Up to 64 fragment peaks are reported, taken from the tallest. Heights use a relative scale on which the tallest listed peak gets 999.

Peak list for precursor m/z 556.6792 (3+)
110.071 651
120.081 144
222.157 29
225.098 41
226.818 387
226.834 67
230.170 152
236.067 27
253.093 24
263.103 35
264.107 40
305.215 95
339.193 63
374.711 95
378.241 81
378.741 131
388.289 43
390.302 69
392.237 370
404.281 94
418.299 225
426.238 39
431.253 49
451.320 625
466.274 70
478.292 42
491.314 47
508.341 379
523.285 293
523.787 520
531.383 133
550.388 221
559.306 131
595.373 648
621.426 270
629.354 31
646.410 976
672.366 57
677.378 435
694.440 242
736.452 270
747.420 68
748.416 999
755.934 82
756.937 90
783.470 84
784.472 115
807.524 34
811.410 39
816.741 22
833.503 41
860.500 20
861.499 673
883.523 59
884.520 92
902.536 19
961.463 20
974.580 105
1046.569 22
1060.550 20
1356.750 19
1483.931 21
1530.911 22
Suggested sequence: (+304.21)-VSADALLVSGK(+304.21) [secure]
Formula: C62[13C]14H132N14[15N]4O22
Monoisotopic mass: 1667.0115 Da
Matched intensity: 40%
Bond coverage: 9 of 10
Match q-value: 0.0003
Taxon: Bdellovibrio bacteriovorus
Identified fragments: whole tag 305.215, b1 404.281, y1 451.320, b2 491.314, y2 508.341, y3 595.373, b4 677.378, y4 694.440, b5 748.416, y5 807.524, a6 833.503, b6 861.499, b7 974.580
Probable second peptide in the scan: (+304.21)-ILDHFDAVK(+304.21)/3 at m/z 556.00, with b2 531.383, y2 550.388, y3 621.426, b3 646.410, y4 736.452, b4 783.470, y5 883.523

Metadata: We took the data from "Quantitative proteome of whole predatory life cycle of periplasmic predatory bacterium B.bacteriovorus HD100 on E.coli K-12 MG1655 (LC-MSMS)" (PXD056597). Derived from Bdellovibrio bacteriovorus HD100. Sample conditions: strain: HD100 and K-12 MG1655; material: cell pellet; genotype: wild type; medium: Ca/HEPES buffer. Proteins were subjected to digestion with trypsin. Instrument: Orbitrap Fusion Lumos.